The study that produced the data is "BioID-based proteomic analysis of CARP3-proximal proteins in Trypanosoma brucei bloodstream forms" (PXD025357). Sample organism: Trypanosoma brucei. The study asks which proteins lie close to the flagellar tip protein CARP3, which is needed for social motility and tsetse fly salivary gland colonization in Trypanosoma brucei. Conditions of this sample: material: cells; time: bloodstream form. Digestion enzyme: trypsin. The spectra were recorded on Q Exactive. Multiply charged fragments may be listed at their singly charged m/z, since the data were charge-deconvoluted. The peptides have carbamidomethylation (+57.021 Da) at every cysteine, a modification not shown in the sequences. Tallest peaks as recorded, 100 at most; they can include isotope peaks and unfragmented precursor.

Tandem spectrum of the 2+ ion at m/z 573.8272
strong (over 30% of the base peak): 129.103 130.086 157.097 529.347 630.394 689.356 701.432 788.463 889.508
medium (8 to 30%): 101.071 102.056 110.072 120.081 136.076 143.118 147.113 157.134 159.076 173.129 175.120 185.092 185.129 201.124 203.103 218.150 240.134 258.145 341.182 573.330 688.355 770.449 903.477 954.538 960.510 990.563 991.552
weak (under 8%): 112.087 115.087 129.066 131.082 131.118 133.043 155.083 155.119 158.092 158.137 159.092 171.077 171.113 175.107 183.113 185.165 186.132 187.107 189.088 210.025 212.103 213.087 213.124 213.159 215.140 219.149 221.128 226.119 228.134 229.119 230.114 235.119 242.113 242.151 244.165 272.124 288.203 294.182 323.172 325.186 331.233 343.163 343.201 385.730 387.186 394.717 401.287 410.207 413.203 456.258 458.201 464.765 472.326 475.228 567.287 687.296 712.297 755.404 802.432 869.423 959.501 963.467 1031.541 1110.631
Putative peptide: GVTTSATGALLR
Conf.: confident
Elemental formula: C48H87N15O17; Theoretical neutral mass: 1145.6404 Da; Precursor error: -0.5 ppm; Backbone bonds with an ion: 10 of 11; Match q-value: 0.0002
Annotation:
101.071	internal-GA-CO
112.087	R-NH3 immonium
129.066	internal-GA
129.103	a2+
131.082	internal-SA-CO
157.097	b2+
157.134	internal-AL-CO
158.092	y1-NH3+
158.137	internal-AL-CO 13C
159.076	internal-SA
171.077	internal-TS-H2O
173.129	internal-VT-CO
175.107	internal-TT-CO
175.120	y1+
183.113	internal-VT-H2O
185.092	internal-TT-H2O
185.129	internal-AL
186.132	internal-AL 13C
189.088	internal-TS
201.124	internal-VT
203.103	internal-TT
212.103	internal-ATG-H2O
230.114	internal-ATG
240.134	b3-H2O+
242.151	internal-GAL
258.145	b3+
288.203	y2+
341.182	b4-H2O+
385.730	y8-H2O++
401.287	y3+
472.326	y4+
529.347	y5+
630.394	y6+
701.432	y7+
770.449	y8-H2O+
788.463	y8+
889.508	y9+
990.563	y10+